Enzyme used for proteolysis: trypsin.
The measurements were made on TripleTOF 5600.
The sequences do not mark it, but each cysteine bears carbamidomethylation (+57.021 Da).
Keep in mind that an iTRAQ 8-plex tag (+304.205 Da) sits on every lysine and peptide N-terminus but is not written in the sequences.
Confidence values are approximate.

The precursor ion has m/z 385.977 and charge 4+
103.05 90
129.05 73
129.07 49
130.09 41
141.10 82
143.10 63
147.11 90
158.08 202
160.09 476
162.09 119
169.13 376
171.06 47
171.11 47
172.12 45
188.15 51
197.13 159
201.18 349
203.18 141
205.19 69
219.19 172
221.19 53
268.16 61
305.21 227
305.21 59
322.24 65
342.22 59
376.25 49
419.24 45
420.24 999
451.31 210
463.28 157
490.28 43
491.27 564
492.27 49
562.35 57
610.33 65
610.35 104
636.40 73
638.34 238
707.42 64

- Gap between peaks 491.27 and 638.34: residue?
  The spacing comes out at 147.07. That corresponds to phenylalanine (F), residue mass 147.07.

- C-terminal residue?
  K (lysine).

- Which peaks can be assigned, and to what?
  451.31 → y1 +K
636.40 → y3 +GQ
707.42 → y4 +A
420.24 → b1 +D
491.27 → b2 +A
638.34 → b3 +F
562.35 → y2-NH3
463.28 → a2
610.35 → a3
268.16 → internal-PVA
305.21 → whole tag

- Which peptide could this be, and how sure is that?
  DAFPVAGQK (secure)

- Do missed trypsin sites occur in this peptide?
  Count: 0.

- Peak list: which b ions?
  b1, b2 and b3.